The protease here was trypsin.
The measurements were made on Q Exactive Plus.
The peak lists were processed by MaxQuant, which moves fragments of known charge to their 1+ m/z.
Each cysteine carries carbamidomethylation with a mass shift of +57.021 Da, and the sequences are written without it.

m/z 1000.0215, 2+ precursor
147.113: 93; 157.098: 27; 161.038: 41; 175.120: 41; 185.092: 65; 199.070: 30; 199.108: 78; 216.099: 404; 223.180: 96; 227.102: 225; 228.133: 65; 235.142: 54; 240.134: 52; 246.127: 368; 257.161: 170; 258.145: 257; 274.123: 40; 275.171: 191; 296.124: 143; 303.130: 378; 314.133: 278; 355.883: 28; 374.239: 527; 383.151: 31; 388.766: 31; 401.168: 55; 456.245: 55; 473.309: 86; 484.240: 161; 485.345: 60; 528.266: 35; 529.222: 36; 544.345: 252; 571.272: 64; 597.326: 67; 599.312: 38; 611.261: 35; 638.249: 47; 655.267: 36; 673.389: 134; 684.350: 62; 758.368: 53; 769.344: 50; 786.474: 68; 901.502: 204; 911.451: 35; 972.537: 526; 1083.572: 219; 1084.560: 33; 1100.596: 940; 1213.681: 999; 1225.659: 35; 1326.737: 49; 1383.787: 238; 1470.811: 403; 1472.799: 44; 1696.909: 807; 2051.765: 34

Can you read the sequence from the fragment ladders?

The neutral mass calculated from the precursor m/z 1000.0215 and charge 2+ is 1998.028 Da.

Here is the y series, read from the C-terminus and starting from water plus a proton (19.018):
y1 147.113: +128.095 = K
y2 275.171: +128.058 = Q
y3 374.239: +99.068 = V
y4 473.309: +99.070 = V
y5 544.345: +71.036 = A
y6 673.389: +129.044 = E
y7 786.474: +113.085 = L/I
y8 901.502: +115.028 = D
y9 972.537: +71.035 = A
y10 1100.596: +128.059 = Q
y11 1213.681: +113.085 = L/I
y13 1383.787: +170.106 = a gap (could be A + V, or G + L/I, in either order)
y14 1470.811: +87.024 = S
y16 1696.909: +226.098 = a gap (could be E + P, in either order)
The gap from the last y ion to the whole peptide (MH+) is 302.13, which corresponds to residues left unassigned

b series, reading in from the N-terminus, initial value a proton (1.007):
b2 216.099: +215.092 = a gap (could be N + T, or Q + S, in either order)
b3 303.130: +87.031 = S
b5 529.222: +226.092 = a gap (could be E + P, in either order)

Partial sequence: <gap 215.092>S<gap 226.092>S<gap 170.106>LQADLEAVVQK. Any L could be I.

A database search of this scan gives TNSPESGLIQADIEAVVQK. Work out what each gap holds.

- TN: calculated 215.091, observed 215.092
- PE: calculated 226.095, observed 226.092
- GL: calculated 170.106, observed 170.106
Total: 1998.027 Da calculated, 1998.028 Da from the precursor.

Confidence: 99%
Marked peaks:
147.113,y1
275.171,y2
374.239,y3
473.309,y4
544.345,y5
673.389,y6
786.474,y7
901.502,y8
972.537,y9
1100.596,y10
1213.681,y11
1383.787,y13
1470.811,y14
1696.909,y16
216.099,b2
303.130,b3
529.222,b5
257.161,y2-H2O
258.145,y2-NH3
1083.572,y10-NH3
199.070,b2-NH3
383.151,b4-NH3
655.267,b7-H2O
769.344,b8-NH3
157.098,int. SP-CO
185.092,int. SP
199.108,int. PE-CO
227.102,int. PE
228.133,int. VQ
296.124,int. SPE-H2O
314.133,int. SPE
401.168,int. SPES
484.240,int. PESGL
597.326,int. PESGLI